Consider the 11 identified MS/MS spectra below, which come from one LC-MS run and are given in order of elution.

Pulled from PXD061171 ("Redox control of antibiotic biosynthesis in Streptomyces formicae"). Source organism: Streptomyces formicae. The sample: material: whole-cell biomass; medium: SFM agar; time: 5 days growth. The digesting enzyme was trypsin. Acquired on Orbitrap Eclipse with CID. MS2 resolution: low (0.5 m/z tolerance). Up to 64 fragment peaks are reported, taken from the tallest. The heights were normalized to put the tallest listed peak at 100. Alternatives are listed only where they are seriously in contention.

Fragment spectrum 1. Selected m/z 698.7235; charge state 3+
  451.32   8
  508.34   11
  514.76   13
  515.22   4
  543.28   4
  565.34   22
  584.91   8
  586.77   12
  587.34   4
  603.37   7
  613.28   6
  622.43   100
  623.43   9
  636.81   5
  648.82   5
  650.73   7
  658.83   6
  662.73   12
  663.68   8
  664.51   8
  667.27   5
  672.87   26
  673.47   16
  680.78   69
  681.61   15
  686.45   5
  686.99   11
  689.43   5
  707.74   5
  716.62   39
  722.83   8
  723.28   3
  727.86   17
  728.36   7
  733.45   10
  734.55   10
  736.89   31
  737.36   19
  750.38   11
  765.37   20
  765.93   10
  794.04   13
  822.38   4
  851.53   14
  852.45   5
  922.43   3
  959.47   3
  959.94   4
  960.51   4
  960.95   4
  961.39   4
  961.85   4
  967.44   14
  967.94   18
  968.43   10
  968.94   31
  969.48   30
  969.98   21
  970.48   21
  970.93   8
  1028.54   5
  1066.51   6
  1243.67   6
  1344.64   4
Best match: (+304.21)-RAAPAQEGSATQGGGK(+304.21) [almost certain, 99%]
Calculated monoisotopic mass: 2093.1475 Da
Share of listed intensity explained: 44%
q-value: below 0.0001
Marked peaks: {"451.32": "y1", "508.34": "y2", "565.34": "y3", "750.38": "y5", "851.53": "y6", "922.43": "y7", "1066.51": "y9", "662.73": "y11++", "603.37": "b3", "1028.54": "b7", "514.76": "b7++", "543.28": "b8++", "586.77": "b9++", "1243.67": "b10", "1344.64": "b11", "672.87": "b11++", "736.89": "b12++", "765.37": "b13++", "794.04": "b14++", "822.38": "b15++", "733.45": "y5-NH3", "613.28": "b10-H2O++", "727.86": "b12-H2O++", "622.43": "y4 or b10++", "852.45": "y6 13C"}

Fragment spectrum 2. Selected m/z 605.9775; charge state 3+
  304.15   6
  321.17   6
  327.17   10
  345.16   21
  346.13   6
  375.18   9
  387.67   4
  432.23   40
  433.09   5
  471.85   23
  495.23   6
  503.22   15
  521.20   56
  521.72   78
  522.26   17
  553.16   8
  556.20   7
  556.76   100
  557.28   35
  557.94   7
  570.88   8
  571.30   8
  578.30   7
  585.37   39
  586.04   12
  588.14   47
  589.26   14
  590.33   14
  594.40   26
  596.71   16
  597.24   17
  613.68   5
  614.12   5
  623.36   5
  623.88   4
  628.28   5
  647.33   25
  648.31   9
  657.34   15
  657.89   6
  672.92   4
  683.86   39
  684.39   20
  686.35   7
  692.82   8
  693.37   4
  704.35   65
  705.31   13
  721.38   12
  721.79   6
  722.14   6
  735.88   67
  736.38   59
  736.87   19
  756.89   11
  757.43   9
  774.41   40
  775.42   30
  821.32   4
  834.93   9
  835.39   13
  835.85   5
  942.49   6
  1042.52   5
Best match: (+304.21)-GDEPAPAVAGGSAGAER [almost certain, 99%]
Calculated monoisotopic mass: 1814.9083 Da
Share of listed intensity explained: 45%
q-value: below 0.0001
Marked peaks: {"304.15": "y2", "375.18": "y3", "432.23": "y4", "503.22": "y5", "590.33": "y6", "647.33": "y7", "704.35": "y8", "1042.52": "y12", "774.41": "b5", "942.49": "b7", "521.20": "b8++", "556.76": "b9++", "585.37": "b10++", "657.34": "b12++", "692.82": "b13++", "721.38": "b14++", "756.89": "b15++", "683.86": "b13-H2O++", "578.30": "a3", "433.09": "y4 13C", "648.31": "y7 13C", "705.31": "y8 13C"}

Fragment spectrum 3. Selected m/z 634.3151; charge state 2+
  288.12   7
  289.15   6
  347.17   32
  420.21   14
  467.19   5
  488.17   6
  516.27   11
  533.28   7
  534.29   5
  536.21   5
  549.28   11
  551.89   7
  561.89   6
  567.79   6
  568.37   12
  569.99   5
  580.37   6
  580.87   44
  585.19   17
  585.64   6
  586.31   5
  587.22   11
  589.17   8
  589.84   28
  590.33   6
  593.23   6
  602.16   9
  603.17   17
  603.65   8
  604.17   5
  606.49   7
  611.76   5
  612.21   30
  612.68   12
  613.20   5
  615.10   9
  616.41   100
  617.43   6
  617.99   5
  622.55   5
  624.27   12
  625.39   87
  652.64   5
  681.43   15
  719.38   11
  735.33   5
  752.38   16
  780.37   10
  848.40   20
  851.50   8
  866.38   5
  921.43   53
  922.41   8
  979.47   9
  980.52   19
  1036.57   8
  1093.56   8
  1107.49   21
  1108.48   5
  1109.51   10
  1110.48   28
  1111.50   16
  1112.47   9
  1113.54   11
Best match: (+304.21)-DEWADTAR [almost certain, 99%]
Calculated monoisotopic mass: 1266.6165 Da
Share of listed intensity explained: 30%
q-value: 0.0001
Marked peaks: {"347.17": "y3", "533.28": "y5", "719.38": "y6", "848.40": "y7", "420.21": "b1", "549.28": "b2", "735.33": "b3", "921.43": "b5", "1093.56": "b7", "516.27": "y5-NH3", "625.39": "p-H2O++", "922.41": "b5 13C"}

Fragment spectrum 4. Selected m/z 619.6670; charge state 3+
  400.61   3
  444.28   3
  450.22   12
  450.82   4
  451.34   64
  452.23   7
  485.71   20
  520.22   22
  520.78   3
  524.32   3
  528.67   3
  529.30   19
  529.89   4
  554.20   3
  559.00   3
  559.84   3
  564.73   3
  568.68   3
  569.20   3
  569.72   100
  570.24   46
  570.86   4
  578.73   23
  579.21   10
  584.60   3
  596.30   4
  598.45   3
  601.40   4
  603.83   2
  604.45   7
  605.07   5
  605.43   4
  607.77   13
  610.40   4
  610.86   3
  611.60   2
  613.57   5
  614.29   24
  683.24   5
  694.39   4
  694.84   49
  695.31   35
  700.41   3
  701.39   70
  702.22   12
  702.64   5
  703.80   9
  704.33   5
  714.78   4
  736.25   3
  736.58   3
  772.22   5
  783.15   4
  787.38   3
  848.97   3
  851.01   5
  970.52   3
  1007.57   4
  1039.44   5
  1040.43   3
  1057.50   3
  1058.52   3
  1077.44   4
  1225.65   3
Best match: (+304.21)-DGSTAYASVSYK(+304.21) [almost certain, 99%]
Calculated monoisotopic mass: 1855.9813 Da
Share of listed intensity explained: 63%
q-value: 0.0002
Marked peaks: {"451.34": "y1", "614.29": "y2", "701.39": "y3", "736.25": "b5", "450.22": "b6++", "970.52": "b7", "485.71": "b7++", "1057.50": "b8", "529.30": "b8++", "578.73": "b9++", "703.80": "b11++", "520.22": "b8-H2O++", "569.72": "b9-H2O++", "694.84": "b11-H2O++", "452.23": "y1 13C", "702.22": "y3 13C"}

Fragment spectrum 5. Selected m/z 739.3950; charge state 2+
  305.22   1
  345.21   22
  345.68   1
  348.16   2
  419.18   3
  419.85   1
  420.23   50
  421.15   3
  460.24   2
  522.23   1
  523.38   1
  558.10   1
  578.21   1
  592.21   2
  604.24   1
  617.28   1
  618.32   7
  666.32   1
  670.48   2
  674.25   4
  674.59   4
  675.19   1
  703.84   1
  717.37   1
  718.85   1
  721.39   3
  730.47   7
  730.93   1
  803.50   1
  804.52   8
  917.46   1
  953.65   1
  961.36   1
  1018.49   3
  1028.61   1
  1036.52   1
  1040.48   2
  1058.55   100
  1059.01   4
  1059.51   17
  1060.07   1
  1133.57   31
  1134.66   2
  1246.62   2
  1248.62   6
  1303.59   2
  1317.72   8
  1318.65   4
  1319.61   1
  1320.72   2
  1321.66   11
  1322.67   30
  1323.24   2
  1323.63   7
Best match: (+304.21)-DPSAELTDLGR [almost certain, 99%]
Calculated monoisotopic mass: 1476.7745 Da
Share of listed intensity explained: 61%
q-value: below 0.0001
Marked peaks: {"345.21": "y3", "674.25": "y6", "1058.55": "y10", "420.23": "b1", "804.52": "b5", "1018.49": "b7", "1133.57": "b8", "730.47": "p-H2O++", "421.15": "b1 13C", "1134.66": "b8 13C"}

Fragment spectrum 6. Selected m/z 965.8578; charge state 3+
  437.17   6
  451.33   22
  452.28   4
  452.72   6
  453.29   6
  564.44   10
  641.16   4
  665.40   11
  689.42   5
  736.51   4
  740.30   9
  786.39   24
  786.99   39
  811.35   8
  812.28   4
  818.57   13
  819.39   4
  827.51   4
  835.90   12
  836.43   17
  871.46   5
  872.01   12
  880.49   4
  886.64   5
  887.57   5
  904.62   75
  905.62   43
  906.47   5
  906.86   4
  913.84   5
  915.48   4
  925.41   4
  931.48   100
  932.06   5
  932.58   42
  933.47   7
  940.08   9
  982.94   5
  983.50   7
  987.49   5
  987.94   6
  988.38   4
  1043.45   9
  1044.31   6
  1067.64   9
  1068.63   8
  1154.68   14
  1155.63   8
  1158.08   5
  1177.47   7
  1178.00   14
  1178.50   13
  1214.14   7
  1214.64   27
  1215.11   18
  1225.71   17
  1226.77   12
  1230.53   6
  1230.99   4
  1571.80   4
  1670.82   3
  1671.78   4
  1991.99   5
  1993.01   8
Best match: (+304.21)-VDAVEIPDDQNAVASYPAATLK(+304.21) [almost certain, 99%]
Calculated monoisotopic mass: 2894.5522 Da
Share of listed intensity explained: 56%
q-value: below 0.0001
Marked peaks: {"451.33": "y1", "564.44": "y2", "665.40": "y3", "736.51": "y4", "904.62": "y6", "452.72": "y6++", "1067.64": "y7", "1154.68": "y8", "1225.71": "y9", "983.50": "y16++", "689.42": "b4", "818.57": "b5", "931.48": "b6", "1571.80": "b12", "786.39": "b12++", "1670.82": "b13", "835.90": "b13++", "871.46": "b14++", "1991.99": "b16", "886.64": "y6-H2O", "887.57": "y6-NH3", "987.49": "b16-H2O++", "1214.14": "b21-H2O++", "452.28": "y1 13C", "905.62": "y6 13C", "1155.63": "y8 13C", "1226.77": "y9 13C", "1671.78": "b13 13C"}

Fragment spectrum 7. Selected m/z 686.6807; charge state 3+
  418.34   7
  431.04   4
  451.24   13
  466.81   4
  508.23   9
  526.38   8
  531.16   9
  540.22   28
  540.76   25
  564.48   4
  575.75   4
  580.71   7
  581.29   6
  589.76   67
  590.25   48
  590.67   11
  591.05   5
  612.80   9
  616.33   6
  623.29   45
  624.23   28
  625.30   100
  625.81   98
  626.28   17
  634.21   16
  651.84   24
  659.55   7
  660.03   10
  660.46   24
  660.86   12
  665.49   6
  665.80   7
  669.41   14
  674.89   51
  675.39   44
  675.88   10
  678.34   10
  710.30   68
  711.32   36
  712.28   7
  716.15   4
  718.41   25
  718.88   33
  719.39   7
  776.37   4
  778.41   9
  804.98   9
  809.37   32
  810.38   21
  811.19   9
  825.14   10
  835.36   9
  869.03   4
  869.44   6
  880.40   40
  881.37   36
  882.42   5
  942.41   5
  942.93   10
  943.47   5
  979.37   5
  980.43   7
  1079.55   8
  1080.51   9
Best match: (+304.21)-LSGSEGPFVAVSDWM(+15.99)R [highly likely, 90%]
Calculated monoisotopic mass: 2057.0213 Da
Share of listed intensity explained: 48%
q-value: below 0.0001
Marked peaks: {"508.23": "y3", "623.29": "y4", "710.30": "y5", "809.37": "y6", "880.40": "y7", "979.37": "y8", "418.34": "b1", "778.41": "b5", "835.36": "b6", "1079.55": "b8", "540.22": "b8++", "589.76": "b9++", "625.30": "b10++", "674.89": "b11++", "718.88": "b12++", "869.03": "b14++", "942.93": "b15++", "711.32": "y5 13C", "810.38": "y6 13C"}

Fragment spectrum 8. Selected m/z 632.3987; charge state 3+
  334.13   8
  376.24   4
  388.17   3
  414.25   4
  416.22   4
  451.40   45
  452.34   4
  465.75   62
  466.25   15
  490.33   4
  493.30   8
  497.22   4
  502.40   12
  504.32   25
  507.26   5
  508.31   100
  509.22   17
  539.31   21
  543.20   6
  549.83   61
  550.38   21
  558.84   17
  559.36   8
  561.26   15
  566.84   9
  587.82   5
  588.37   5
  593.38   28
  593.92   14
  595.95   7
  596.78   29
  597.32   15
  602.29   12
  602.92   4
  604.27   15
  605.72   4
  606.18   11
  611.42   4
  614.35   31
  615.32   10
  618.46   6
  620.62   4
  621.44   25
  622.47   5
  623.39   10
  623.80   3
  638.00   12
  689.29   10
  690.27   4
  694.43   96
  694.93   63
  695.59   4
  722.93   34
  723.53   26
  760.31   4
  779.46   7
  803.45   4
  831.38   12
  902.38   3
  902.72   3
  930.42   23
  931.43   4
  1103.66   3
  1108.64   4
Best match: (+304.21)-TQGLVVTISALGK(+304.21) [almost certain, 99%]
Calculated monoisotopic mass: 1894.1748 Da
Share of listed intensity explained: 50%
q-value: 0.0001
Marked peaks: {"451.40": "y1", "508.31": "y2", "621.44": "y3", "779.46": "y5", "596.78": "y9++", "803.45": "b5", "902.72": "b6", "502.40": "b7++", "558.84": "b8++", "602.29": "b9++", "638.00": "b10++", "694.43": "b11++", "722.93": "b12++", "490.33": "y2-H2O", "493.30": "b7-H2O++", "549.83": "b8-H2O++", "593.38": "b9-H2O++", "452.34": "y1 13C", "509.22": "y2 13C", "622.47": "y3 13C"}

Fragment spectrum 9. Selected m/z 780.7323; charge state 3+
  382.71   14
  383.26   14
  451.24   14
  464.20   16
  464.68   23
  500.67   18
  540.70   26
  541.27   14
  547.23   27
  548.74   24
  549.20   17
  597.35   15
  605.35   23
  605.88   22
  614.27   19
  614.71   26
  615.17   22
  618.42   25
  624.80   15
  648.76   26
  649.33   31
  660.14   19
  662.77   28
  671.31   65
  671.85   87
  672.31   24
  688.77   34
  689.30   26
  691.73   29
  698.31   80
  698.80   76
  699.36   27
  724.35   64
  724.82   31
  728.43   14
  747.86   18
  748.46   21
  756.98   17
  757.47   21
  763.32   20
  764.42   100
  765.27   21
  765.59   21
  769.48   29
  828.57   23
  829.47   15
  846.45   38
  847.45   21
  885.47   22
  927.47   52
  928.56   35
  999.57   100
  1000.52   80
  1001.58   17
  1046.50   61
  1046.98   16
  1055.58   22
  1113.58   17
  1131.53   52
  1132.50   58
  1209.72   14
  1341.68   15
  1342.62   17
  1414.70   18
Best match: (+304.21)-DSGC(+57.02)WLGFSVYPDTK(+304.21) [highly likely, 90%]
Calculated monoisotopic mass: 2339.1753 Da
Share of listed intensity explained: 26%
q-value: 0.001
Marked peaks: {"451.24": "y1", "764.42": "y4", "382.71": "y4++", "927.47": "y5", "1113.58": "y7", "724.35": "b4", "540.70": "b7++", "614.71": "b8++", "605.35": "b8-H2O++", "648.76": "b9-H2O++", "698.31": "b10-H2O++", "828.57": "b12-H2O++", "765.27": "y4 13C", "928.56": "y5 13C"}

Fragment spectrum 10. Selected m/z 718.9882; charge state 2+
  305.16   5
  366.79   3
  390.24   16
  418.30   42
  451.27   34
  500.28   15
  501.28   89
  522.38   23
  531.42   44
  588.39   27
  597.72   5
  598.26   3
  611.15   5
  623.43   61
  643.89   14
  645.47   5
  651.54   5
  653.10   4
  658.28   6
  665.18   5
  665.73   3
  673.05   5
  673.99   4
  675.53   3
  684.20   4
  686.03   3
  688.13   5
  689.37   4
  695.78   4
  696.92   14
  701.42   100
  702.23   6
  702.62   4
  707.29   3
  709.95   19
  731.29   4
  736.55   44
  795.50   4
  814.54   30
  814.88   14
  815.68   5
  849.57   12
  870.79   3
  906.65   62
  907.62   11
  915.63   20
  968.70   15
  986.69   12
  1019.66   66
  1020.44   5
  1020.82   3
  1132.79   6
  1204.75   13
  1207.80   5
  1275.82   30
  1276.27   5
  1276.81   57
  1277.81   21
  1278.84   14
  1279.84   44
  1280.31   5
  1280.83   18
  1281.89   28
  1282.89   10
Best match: (+304.21)-LLGLITAK(+304.21) [almost certain, 99%]
Calculated monoisotopic mass: 1435.9623 Da
Share of listed intensity explained: 56%
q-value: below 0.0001
Marked peaks: {"451.27": "y1", "522.38": "y2", "623.43": "y3", "736.55": "y4", "849.57": "y5", "906.65": "y6", "1019.66": "y7", "418.30": "b1", "531.42": "b2", "588.39": "b3", "701.42": "b4", "814.54": "b5", "915.63": "b6", "986.69": "b7", "968.70": "b7-H2O", "390.24": "a1", "709.95": "p-H2O++", "702.23": "b4 13C", "907.62": "y6 13C"}

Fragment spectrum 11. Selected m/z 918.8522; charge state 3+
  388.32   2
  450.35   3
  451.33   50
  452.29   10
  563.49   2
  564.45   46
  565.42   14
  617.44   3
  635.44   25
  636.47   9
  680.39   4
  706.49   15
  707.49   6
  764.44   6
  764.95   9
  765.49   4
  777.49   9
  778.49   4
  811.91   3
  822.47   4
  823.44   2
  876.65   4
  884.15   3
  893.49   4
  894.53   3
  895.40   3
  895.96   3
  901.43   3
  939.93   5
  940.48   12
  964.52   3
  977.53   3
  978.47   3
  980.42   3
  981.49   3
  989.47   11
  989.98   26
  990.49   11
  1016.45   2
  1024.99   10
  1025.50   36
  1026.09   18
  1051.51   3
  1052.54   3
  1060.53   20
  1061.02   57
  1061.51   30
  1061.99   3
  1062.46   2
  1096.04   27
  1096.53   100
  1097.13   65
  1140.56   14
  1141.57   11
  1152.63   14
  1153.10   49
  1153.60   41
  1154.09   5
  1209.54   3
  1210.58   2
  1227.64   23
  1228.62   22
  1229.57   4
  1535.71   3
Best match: (+304.21)-IFDPEAYSPPLSWAVAAALK(+304.21) [almost certain, 99%]
Calculated monoisotopic mass: 2753.5289 Da
Share of listed intensity explained: 57%
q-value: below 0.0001
Marked peaks: {"451.33": "y1", "564.45": "y2", "635.44": "y3", "706.49": "y4", "876.65": "y6", "764.95": "y12++", "680.39": "b3", "977.53": "b6", "1140.56": "b7", "1227.64": "b8", "940.48": "b14++", "1025.50": "b16++", "1061.02": "b17++", "1096.53": "b18++", "1153.10": "b19++", "617.44": "y3-H2O", "1209.54": "b8-H2O", "1051.51": "b17-H2O++", "777.49": "y5 or b4", "989.47": "y16++ or b15++", "452.29": "y1 13C", "636.47": "y3 13C", "707.49": "y4 13C", "1141.57": "b7 13C", "1210.58": "b8-H2O 13C"}